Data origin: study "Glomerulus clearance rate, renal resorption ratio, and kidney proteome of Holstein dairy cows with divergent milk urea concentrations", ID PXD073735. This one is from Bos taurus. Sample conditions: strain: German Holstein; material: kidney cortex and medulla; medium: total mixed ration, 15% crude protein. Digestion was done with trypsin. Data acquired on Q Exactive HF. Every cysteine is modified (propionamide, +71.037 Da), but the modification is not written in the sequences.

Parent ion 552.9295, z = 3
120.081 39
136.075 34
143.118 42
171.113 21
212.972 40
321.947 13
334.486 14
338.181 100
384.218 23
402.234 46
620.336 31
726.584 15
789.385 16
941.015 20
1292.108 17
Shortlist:
1) GLEDSYEGSVAFPTGK, 60%
2) another sequence or form, 40%
Explained peaks: F immonium 120.08 | Y immonium 136.08 | a2 143.12 | b2 171.11 | y4-H2O 384.22 | y4 402.23 | y6 620.34